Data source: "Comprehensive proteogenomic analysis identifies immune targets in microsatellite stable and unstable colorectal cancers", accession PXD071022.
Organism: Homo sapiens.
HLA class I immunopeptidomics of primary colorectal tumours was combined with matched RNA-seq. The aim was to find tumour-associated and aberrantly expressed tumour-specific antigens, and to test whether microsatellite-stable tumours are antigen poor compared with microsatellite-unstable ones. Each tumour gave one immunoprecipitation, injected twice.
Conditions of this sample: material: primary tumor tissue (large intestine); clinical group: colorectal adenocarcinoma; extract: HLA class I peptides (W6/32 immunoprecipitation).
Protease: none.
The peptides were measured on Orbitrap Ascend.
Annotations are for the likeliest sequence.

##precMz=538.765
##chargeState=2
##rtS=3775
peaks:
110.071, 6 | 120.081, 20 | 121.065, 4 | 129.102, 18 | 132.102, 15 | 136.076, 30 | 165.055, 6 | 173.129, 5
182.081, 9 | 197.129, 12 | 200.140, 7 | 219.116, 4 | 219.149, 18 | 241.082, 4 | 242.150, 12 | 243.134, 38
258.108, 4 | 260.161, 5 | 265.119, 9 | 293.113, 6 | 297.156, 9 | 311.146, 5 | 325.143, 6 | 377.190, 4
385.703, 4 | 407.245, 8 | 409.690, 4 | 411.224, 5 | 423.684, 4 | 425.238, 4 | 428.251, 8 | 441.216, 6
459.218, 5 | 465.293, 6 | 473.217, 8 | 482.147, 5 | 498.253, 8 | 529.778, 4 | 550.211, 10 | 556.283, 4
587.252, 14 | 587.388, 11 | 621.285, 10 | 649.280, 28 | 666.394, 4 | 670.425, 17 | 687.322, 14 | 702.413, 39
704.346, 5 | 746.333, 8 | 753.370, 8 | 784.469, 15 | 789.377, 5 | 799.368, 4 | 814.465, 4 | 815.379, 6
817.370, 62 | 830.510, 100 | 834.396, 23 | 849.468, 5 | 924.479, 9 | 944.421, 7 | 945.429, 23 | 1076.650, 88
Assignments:
132.10 → y1+
260.16 → y2+
428.25 → y4+
814.47 → y7+
550.21 → b4+
649.28 → b5+
325.14 → b5++
746.33 → b6+
817.37 → b7+
945.43 → b8+
473.22 → b8++
242.15 → y2-H2O+
243.13 → y2-NH3+
411.22 → y4-NH3+
666.39 → y6-NH3+
753.37 → b7-CH4SO+
621.29 → a5+
789.38 → a7+
297.16 → internal-PAQ
Peptide: M(+15.99)DMRVPAQL
Confidence: 0.75
Runners-up: MDM(+15.99)RVPAQL (0.25)
Observed mass: 1075.515 Da